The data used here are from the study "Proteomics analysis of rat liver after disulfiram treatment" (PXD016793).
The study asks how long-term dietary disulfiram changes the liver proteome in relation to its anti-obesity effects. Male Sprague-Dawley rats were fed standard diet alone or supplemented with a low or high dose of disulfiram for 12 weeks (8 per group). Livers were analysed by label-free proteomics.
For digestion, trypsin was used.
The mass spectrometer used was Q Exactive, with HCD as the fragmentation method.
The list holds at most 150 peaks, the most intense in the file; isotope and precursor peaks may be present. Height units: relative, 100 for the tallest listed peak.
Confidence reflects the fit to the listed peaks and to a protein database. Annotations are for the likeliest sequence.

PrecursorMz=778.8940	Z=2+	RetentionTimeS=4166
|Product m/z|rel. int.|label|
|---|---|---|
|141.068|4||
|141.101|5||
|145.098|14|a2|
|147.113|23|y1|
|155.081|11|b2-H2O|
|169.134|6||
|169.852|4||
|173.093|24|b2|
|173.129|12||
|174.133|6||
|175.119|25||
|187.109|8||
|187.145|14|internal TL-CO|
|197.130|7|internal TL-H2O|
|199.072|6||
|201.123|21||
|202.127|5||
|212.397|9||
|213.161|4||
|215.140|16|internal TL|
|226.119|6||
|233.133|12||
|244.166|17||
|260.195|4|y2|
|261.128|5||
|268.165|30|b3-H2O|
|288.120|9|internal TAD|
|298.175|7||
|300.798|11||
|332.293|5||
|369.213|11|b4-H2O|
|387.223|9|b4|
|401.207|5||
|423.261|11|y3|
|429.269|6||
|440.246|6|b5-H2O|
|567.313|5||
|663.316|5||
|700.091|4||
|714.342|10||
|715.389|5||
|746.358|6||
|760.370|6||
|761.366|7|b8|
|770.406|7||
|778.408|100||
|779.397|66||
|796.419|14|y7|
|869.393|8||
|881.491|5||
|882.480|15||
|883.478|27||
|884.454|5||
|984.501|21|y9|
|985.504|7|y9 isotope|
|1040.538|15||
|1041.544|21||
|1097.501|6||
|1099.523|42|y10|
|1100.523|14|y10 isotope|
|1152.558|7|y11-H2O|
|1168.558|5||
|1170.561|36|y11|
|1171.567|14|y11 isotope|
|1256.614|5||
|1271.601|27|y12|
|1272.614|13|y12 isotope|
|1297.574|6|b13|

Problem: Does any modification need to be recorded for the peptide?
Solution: Nope.

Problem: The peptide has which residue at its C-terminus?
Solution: That is lysine (K).

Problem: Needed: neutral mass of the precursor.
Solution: 1555.773 Da, i.e. (m/z − 1.00728) × 2.

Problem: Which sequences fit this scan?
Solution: ATLTADTSSNTAYLK [very strong]